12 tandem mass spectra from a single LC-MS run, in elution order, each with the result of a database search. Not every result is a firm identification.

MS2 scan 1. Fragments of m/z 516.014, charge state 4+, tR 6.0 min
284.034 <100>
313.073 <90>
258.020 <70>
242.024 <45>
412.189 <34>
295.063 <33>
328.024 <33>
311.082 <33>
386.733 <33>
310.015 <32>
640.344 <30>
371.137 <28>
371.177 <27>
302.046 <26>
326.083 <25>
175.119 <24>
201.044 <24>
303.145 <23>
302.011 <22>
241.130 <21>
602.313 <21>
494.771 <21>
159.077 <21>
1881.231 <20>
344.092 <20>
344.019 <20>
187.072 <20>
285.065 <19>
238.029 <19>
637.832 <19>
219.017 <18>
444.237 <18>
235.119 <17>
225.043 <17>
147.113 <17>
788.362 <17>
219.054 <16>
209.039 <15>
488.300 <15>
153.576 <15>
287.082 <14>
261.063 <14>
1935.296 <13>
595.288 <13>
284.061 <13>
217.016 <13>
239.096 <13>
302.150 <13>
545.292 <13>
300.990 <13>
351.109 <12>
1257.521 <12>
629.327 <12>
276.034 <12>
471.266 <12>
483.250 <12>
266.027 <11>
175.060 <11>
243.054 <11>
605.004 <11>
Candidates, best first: {"ADTRPVM(+15.99)ANTTDAGRAKNR": "99%"}
Modifications: oxidation on M7
From protein: Putative Outer membrane protein, OmpA/MotB family (NITMOv2_0198, A0A0K2G6R5)
Order not shown by the fragments: A1-D2, T3-V6, A13-R15, A16-N18
Labelled peaks: {"175.119": "y1", "488.300": "y4", "386.733": "y7 2+", "444.237": "y8 2+", "494.771": "y9 2+", "545.292": "y10 2+", "602.313": "y11 2+", "637.832": "y12 2+", "187.072": "b2", "640.344": "b6", "471.266": "y4-NH3", "629.327": "y12-NH3 2+", "159.077": "a2"}

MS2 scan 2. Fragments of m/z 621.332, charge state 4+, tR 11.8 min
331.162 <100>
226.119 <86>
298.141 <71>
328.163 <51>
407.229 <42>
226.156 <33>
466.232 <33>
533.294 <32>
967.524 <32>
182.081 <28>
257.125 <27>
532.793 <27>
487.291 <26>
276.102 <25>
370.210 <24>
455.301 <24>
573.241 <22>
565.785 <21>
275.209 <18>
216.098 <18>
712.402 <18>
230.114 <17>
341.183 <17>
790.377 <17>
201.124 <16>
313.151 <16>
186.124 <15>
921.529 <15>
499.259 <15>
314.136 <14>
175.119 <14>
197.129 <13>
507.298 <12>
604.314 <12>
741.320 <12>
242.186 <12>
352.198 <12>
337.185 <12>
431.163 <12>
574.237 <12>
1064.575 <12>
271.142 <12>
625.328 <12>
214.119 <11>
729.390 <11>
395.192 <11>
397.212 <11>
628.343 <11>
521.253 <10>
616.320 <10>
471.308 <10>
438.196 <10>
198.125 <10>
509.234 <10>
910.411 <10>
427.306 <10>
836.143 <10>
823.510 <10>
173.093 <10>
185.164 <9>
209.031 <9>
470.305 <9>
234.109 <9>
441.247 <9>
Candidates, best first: {"EVKKSPDPAPAEPAPPSAPQPDKK via the M+1 peak": "90%"}
Modifications: none
From protein: Uncharacterized protein (NITMOv2_3779, A0A0K2GGT6)
Order not shown by the fragments: E1-P8, A9-E12, P13-A14, P16-A18, P19-Q20, P21-D22
Labelled peaks: {"275.209": "y2", "487.291": "y4", "712.402": "y6", "967.524": "y9", "1064.575": "y10", "532.793": "y10 2+", "441.247": "b8 2+", "625.328": "b12 2+", "616.320": "b12-H2O 2+", "201.124": "a2", "533.294": "y10 2+ isotope"}

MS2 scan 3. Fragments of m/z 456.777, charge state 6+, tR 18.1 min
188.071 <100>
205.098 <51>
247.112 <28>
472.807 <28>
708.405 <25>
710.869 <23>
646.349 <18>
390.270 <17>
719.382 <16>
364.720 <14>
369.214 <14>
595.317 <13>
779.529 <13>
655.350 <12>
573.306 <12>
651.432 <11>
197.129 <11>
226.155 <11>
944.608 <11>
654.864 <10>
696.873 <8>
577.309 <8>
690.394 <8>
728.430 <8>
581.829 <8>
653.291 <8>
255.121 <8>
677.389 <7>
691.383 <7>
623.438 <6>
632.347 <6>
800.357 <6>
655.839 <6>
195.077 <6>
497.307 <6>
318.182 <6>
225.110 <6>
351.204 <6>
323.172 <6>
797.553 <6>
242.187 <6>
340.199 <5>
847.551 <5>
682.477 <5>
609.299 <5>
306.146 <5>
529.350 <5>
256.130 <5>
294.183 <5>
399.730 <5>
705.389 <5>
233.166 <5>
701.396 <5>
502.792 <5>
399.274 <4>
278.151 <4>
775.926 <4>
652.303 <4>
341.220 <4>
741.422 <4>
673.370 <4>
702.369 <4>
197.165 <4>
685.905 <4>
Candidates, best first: {"KARIGRNPQTGEEIKIPAKRVVKF": "90%"}
Modifications: none
From protein: Viral histone-like protein (hupB, A0A0K2GIF8)
Order not shown by the fragments: K1-E12, A18-V21, K23-F24
Labelled peaks: {"294.183": "y2", "197.129": "y3 2+", "847.551": "y7", "944.608": "y8", "472.807": "y8 2+", "529.350": "y9 2+", "654.864": "b12 2+", "719.382": "b13 2+", "775.926": "b14 2+", "502.792": "b9-NH3 2+", "581.829": "b11-NH3 2+", "646.349": "b12-NH3 2+", "710.869": "b13-NH3 2+", "651.432": "internal-PAKRVV"}

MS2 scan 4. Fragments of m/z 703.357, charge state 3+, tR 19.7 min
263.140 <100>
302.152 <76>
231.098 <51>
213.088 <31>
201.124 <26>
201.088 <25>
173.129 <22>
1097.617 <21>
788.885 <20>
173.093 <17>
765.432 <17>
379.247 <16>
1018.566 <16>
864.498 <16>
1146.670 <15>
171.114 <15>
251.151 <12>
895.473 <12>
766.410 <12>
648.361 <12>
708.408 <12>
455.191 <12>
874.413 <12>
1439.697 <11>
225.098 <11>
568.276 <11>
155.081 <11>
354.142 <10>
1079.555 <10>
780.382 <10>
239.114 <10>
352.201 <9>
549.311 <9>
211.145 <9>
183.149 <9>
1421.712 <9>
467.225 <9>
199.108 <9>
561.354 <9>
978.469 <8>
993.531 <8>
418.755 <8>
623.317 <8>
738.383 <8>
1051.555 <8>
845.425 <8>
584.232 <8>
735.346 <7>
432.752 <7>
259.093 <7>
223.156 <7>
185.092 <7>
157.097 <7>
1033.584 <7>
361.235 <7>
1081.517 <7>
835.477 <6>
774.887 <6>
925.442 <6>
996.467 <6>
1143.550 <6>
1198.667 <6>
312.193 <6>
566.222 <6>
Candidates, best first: {"KIHSIEGVEETDTHIVAET": "90%"}
Modifications: none
From protein: Putative Regulator protein, AsnC family (NITMOv2_2239, A0A0K2GCH1)
Order not shown by the fragments: K1-H3, S4-E6, E10-T13, V16-T19
Labelled peaks: {"379.247": "b3", "708.408": "b6", "765.432": "b7", "864.498": "b8", "432.752": "b8 2+", "993.531": "b9", "1439.697": "b13", "788.885": "b14 2+", "845.425": "b15 2+", "231.098": "y2-H2O", "361.235": "b3-H2O", "561.354": "b5-H2O", "1421.712": "b13-H2O", "780.382": "b14-NH3 2+", "352.201": "internal-THI", "354.142": "internal-DTH", "455.191": "internal-TDTH", "467.225": "internal-HSIE"}

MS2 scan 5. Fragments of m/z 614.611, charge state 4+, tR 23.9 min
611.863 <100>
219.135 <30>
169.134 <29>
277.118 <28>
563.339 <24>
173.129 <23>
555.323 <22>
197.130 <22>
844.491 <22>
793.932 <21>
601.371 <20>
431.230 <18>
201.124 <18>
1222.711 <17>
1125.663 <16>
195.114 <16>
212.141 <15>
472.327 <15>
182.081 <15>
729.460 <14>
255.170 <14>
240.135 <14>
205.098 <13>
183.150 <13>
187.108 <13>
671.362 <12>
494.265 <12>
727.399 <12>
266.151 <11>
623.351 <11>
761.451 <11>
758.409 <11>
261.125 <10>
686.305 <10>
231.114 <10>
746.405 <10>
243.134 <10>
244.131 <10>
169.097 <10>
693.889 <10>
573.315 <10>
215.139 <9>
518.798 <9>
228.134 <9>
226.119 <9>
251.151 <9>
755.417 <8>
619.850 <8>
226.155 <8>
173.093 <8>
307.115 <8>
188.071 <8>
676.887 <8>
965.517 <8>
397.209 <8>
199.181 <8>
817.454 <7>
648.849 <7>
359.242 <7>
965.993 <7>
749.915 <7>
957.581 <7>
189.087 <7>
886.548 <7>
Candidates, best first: {"KM(+15.99)LEKKVYPVPPAIDKEIARL via the M+1 peak": "99%"}
Modifications: oxidation on M2
From protein: Adenosylhomocysteinase (ahcY, A0A0K2G8F8)
Order not shown by the fragments: K1-L3, E4-Y8, P9-V10, P12-A13, A19-L21
Labelled peaks: {"359.242": "y3", "472.327": "y4", "601.371": "y5", "729.460": "y6", "844.491": "y7", "957.581": "y8", "1125.663": "y10", "563.339": "y10 2+", "1222.711": "y11", "611.863": "y11 2+", "195.114": "b3 2+", "518.798": "b8 2+", "212.141": "b2-CH4SO", "266.151": "internal-PPA", "397.209": "internal-PAID", "494.265": "internal-PPAID"}

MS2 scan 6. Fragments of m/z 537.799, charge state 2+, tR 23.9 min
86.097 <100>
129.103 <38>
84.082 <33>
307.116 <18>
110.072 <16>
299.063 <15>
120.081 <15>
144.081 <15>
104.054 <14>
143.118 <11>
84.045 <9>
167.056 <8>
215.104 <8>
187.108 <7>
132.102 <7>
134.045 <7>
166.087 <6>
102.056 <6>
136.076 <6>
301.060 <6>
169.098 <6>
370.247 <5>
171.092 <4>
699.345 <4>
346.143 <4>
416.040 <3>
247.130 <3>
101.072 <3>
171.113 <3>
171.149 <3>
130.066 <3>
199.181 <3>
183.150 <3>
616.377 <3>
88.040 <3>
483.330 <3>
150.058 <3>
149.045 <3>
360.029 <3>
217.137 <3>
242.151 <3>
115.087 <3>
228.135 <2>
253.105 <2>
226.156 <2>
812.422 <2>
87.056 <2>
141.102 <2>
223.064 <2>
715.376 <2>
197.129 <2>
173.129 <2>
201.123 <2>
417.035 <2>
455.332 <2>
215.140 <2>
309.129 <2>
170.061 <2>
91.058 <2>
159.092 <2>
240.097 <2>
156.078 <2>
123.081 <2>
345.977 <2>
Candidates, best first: {"VDMIKAGIID": "55%"}
Labelled peaks: {"134.045": "y1", "247.130": "y2", "616.377": "y6", "215.104": "b2", "346.143": "b3", "715.376": "b7", "187.108": "a2", "242.151": "internal-AGI", "370.247": "internal-IKAG", "84.082": "immonium K-NH3", "86.097": "immonium L/I", "88.040": "immonium D", "104.054": "immonium M"}

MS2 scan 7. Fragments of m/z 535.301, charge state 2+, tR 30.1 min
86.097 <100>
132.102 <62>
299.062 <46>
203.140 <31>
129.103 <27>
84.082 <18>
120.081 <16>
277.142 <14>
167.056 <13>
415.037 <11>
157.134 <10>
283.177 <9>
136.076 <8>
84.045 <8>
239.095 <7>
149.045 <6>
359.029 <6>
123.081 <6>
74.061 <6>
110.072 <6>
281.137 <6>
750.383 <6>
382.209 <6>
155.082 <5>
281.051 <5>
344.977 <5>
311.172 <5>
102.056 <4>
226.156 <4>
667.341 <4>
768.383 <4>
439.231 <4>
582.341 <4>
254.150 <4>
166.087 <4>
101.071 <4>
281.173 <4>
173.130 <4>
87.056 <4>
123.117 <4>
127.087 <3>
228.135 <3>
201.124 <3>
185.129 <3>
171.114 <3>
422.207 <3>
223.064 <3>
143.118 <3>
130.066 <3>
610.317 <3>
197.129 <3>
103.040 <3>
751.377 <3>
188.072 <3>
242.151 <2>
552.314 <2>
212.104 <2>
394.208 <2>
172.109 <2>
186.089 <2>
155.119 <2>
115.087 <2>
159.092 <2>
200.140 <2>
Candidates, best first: {"GPGVQLDTVAL": "99%"}
Modifications: none
From protein: Large ribosomal subunit protein uL1 (rplA, A0A0K2G9K8)
Order not shown by the fragments: G1-P2
Labelled peaks: {"132.102": "y1", "203.140": "y2", "155.082": "b2", "212.104": "b3", "311.172": "b4", "439.231": "b5", "552.314": "b6", "667.341": "b7", "768.383": "b8", "185.129": "y2-H2O", "422.207": "b5-NH3", "750.383": "b8-H2O", "127.087": "a2", "283.177": "a4", "143.118": "internal-VA-CO", "171.114": "internal-VA", "173.130": "internal-TV-CO", "200.140": "internal-VQ-CO", "201.124": "internal-TV", "228.135": "internal-VQ", "242.151": "internal-QL", "254.150": "internal-PGV", "382.209": "internal-PGVQ", "610.317": "internal-PGVQLD", "74.061": "immonium T", "84.045": "immonium Q-NH3", "86.097": "immonium L/I", "101.071": "immonium Q"}

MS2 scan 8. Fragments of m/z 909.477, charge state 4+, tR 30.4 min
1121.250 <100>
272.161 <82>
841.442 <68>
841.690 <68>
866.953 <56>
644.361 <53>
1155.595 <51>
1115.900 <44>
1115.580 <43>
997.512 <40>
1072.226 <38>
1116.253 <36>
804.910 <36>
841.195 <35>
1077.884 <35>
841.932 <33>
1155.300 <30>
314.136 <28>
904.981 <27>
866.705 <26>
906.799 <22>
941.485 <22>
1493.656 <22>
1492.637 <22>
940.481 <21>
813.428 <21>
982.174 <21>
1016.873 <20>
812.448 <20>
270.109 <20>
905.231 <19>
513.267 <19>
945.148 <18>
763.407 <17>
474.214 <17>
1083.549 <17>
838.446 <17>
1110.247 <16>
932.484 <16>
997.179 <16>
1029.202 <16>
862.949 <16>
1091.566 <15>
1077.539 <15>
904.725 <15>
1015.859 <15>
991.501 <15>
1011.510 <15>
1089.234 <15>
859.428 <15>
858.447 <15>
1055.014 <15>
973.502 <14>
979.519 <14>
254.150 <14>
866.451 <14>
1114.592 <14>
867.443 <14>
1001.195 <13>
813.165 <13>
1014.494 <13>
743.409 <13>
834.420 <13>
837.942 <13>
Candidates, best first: {"GLTPTDIANVVREQNRDFPAGQVGREPAPKGTEL via the M+2 peak": "70%", "GLTPTDIANVVREQN(+0.98)RDFPAGQVGREPAPKGTEL via the M+1 peak": "5%", "GLTPTDIAN(+0.98)VVREQNRDFPAGQVGREPAPKGTEL via the M+1 peak": "5%", "GLTPTDIANVVREQNRDFPAGQ(+0.98)VGREPAPKGTEL via the M+1 peak": "5%"}
From protein: Multidrug efflux system protein (NITMOv2_0025, A0A0K2G6J6)
Labelled peaks, assuming the first: {"644.361": "y6", "812.448": "y8", "941.485": "y9", "1016.873": "y28 3+", "1121.250": "y31 3+", "866.451": "y32 4+", "272.161": "b3", "804.910": "b15 2+", "940.481": "b17 2+", "973.502": "b27 3+", "997.179": "b28 3+", "1072.226": "b30 3+", "254.150": "b3-H2O", "904.725": "precursor-NH3 4+", "314.136": "internal-PTD", "513.267": "internal-PKGTE", "866.705": "y32 4+ isotope", "866.953": "y32 4+ 2nd isotope", "904.981": "precursor-NH3 4+ isotope", "905.231": "precursor-NH3 4+ 2nd isotope", "997.512": "b28 3+ isotope"}

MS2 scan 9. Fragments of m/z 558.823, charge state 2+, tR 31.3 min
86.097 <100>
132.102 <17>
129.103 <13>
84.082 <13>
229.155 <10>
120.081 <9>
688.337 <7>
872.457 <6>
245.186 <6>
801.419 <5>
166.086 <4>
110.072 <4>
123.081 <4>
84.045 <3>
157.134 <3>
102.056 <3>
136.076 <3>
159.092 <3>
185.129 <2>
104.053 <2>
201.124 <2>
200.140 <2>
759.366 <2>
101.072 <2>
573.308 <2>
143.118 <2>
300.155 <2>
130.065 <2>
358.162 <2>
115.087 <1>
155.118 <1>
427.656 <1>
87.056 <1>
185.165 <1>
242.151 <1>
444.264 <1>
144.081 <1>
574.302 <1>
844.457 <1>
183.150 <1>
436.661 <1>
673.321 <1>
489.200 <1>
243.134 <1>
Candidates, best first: {"KAMLEDIAIL": "99%"}
Modifications: none
From protein: Chaperonin GroEL (groEL, A0A0K2G9S5)
Order not shown by the fragments: K1-A2, M3-L4
Labelled peaks: {"132.102": "y1", "245.186": "y2", "200.140": "b2", "444.264": "b4", "573.308": "b5", "688.337": "b6", "801.419": "b7", "872.457": "b8", "844.457": "a8", "157.134": "internal-IA-CO", "185.129": "internal-IA", "243.134": "internal-LE", "300.155": "internal-DIA", "358.162": "internal-LED", "489.200": "internal-MLED", "84.045": "immonium E-H2O", "84.082": "immonium K-NH3", "86.097": "immonium L/I", "102.056": "immonium E", "104.053": "immonium M"}

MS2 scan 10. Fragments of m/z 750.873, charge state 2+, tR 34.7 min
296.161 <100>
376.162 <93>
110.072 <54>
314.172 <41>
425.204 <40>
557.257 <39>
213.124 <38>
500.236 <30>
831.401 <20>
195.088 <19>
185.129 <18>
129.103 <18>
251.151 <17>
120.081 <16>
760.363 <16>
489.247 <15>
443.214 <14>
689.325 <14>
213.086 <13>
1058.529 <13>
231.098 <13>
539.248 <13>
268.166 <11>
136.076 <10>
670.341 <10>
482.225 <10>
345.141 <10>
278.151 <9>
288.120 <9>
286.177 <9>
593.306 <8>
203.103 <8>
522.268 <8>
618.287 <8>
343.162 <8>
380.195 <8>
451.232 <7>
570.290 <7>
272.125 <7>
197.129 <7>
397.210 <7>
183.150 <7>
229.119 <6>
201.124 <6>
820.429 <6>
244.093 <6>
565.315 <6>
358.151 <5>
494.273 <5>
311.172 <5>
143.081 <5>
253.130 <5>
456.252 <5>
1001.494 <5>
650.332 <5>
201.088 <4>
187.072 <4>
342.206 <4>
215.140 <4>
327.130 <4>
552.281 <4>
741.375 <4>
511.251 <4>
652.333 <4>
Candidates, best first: {"(+27.99)-ALTEGGLAAAEIHGY": "90%"}
Modifications: formylation on the N-terminus
From protein: Putative Outer membrane protein, OmpA/MotB family (NITMOv2_0198, A0A0K2G6R5)
Order not shown by the fragments: A1-L2, H13-Y15
Labelled peaks: {"376.162": "y3", "489.247": "y4", "618.287": "y5", "689.325": "y6", "760.363": "y7", "831.401": "y8", "1058.529": "y11", "213.124": "b2", "314.172": "b3", "443.214": "b4", "500.236": "b5", "557.257": "b6", "670.341": "b7", "741.375": "b8", "358.151": "y3-H2O", "296.161": "b3-H2O", "425.204": "b4-H2O", "482.225": "b5-H2O", "539.248": "b6-H2O", "652.333": "b7-H2O", "185.129": "a2", "286.177": "a3", "143.081": "internal-AA", "187.072": "internal-EG", "195.088": "internal-HG", "197.129": "internal-LT-H2O", "201.088": "internal-AE", "203.103": "internal-TE-CO", "213.086": "internal-TE-H2O", "215.140": "internal-LT", "231.098": "internal-TE", "244.093": "internal-EGG", "251.151": "internal-IH", "272.125": "internal-AAE", "288.120": "internal-TEG", "343.162": "internal-AAAE", "345.141": "internal-TEGG", "380.195": "internal-EIH", "451.232": "internal-AEIH", "110.072": "immonium H", "136.076": "immonium Y"}

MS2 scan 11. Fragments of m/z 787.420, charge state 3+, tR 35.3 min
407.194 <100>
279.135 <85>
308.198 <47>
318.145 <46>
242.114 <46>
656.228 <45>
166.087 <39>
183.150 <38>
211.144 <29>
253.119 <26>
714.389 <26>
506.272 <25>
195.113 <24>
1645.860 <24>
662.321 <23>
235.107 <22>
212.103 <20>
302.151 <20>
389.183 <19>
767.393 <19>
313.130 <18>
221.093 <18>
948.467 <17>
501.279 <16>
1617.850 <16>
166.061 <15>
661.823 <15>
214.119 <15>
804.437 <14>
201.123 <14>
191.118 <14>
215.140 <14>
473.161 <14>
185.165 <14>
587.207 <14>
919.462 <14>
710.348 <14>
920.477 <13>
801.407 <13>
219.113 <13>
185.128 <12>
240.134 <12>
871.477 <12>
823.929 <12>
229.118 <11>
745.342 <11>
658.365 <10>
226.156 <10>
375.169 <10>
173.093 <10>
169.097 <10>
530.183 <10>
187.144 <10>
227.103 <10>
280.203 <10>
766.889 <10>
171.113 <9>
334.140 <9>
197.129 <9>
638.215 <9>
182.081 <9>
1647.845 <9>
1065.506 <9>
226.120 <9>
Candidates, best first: {"RKTDHYFPNYPLLPPLPGSF via the M+1 peak": "99%"}
Modifications: none
From protein: Lipoprotein (NITMOv2_1527, A0A0K2GBJ4)
Order not shown by the fragments: R1-D4, H5-Y6, P8-Y10, P17-G18
Labelled peaks: {"166.087": "y1", "253.119": "y2", "407.194": "y4", "714.389": "y7", "501.279": "b4", "801.407": "b6", "948.467": "b7", "661.823": "b10 2+", "710.348": "b11 2+", "766.889": "b12 2+", "1645.860": "b13", "920.477": "b15 2+", "235.107": "y2-H2O", "389.183": "y4-H2O", "1617.850": "a13", "242.114": "internal-PGS", "308.198": "internal-LPP", "375.169": "internal-PNY", "662.321": "b10 2+ isotope", "767.393": "b12 2+ isotope"}

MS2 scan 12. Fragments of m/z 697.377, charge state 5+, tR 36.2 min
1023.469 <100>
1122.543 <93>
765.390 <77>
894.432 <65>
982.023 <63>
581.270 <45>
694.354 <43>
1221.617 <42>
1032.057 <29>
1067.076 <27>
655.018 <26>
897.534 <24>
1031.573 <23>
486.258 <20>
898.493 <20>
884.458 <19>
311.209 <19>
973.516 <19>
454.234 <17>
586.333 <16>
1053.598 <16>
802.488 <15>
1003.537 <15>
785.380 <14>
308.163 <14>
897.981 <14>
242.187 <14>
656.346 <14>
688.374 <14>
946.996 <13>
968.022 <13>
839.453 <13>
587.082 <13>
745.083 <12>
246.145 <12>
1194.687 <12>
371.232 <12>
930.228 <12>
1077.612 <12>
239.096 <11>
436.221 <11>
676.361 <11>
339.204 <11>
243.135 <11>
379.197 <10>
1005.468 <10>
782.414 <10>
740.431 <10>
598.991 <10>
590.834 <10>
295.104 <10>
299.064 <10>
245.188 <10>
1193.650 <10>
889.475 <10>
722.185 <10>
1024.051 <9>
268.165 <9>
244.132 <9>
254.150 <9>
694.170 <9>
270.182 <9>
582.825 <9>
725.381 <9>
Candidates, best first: {"KIEDKGAQADQFPRPLPAVAKVVEEALARN(+0.98)GY via the M+1 peak": "35%"}
Labelled peaks: {"581.270": "y5", "694.354": "y6", "765.390": "y7", "894.432": "y8", "1023.469": "y9", "1122.543": "y10", "1221.617": "y11", "242.187": "b2", "371.232": "b3", "486.258": "b4", "897.981": "b16 2+", "598.991": "b16 3+", "982.023": "b18 2+", "655.018": "b18 3+", "1031.573": "b19 2+", "1067.076": "b20 2+", "1005.468": "y9-H2O", "725.381": "b7-NH3", "889.475": "b16-NH3 2+", "973.516": "b18-NH3 2+", "243.135": "internal-IE", "244.132": "internal-DK", "268.165": "internal-PAV", "339.204": "internal-PAVA"}

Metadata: Organism(s): Nitrospira moscoviensis. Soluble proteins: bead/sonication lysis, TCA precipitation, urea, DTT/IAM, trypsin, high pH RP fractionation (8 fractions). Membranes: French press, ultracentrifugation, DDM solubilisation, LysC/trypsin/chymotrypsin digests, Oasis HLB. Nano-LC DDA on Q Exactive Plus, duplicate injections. Sample conditions: strain: M-1; genome: NZ_CP011801.1; material: cells; medium: NOB mineral salts medium with nitrite; setting: membrane bioreactor, steady state; extract: membrane protein fraction (DDM solubilised). Enzymatic digestion was performed using chymotrypsin.